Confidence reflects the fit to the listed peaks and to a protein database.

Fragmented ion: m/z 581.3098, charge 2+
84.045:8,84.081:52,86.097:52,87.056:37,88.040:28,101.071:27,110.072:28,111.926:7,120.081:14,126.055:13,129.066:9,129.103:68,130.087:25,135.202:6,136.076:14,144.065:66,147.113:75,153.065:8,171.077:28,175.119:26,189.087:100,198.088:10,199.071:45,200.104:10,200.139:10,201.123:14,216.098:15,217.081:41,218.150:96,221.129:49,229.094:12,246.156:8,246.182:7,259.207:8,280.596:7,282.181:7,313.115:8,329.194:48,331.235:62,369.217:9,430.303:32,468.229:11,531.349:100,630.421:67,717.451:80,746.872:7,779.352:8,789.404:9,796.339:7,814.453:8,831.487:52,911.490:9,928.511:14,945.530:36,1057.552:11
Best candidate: DTNNSVTVIAK
Match probability: 0.99
PTMs: none
Formula: C48H84N14O19
Calculated monoisotopic mass: 1160.6037 Da
Precursor error: +1.1 ppm
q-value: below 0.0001
Species: Verticillium dahliae
Stretches of unproven order: D1-T2
Assigned peaks:
y1: 147.11
y2: 218.15
y3: 331.24
y4: 430.30
y5: 531.35
y6: 630.42
y7: 717.45
y8: 831.49
y9: 945.53
b2: 217.08
y1-H2O: 129.10
y1-NH3: 130.09
y2-H2O: 200.14
y2-NH3: 201.12
y9-NH3: 928.51
b2-H2O: 199.07
b3-H2O: 313.12
a1: 88.04
a2: 189.09
int TN-H2O: 198.09
int TN: 216.10
int NN: 229.09
imm K-NH3: 84.08
imm L/I: 86.10
imm N: 87.06

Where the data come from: Sample species: Verticillium dahliae JR2. Peptides were generated by digestion with trypsin. Spectra from Q Exactive HF. Fragment m/z values are singly charged equivalents where a charge could be assigned, and as recorded otherwise.